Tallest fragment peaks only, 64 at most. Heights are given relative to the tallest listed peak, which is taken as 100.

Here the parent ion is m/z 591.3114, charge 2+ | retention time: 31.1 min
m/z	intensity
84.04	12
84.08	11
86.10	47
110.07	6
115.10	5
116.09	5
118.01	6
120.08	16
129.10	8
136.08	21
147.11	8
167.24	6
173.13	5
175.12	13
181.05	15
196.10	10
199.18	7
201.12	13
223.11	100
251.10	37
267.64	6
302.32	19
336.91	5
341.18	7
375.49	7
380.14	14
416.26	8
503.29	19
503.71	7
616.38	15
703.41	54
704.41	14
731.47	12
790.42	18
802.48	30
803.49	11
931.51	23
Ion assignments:
ion	m/z
y1 +R	175.12
y4 +AGL	416.26
y5 +S	503.29
y6 +L	616.38
y7 +S	703.41
y8 +V	802.48
y9 +E	931.51
b2 +SY	251.10
b3 +E	380.14
a2	223.11
internal SL-CO	173.13
internal SL	201.12
immonium E-H2O	84.04
immonium L/I	86.10
immonium Y	136.08
Rank 1: SYEVSLSAGLR
Probability correct: 0.99
Intensity explained: 66%; Backbone bonds with an ion: 7 of 10; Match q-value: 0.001

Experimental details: Species in the dataset: Hordeum vulgare and Rhizopus arrhizus. Sample conditions: treatment: solid-state fermentation with Rhizopus oryzae; material: brewer's spent grain. Enzyme used for proteolysis: trypsin. Spectra were recorded on Q Exactive HF using HCD fragmentation.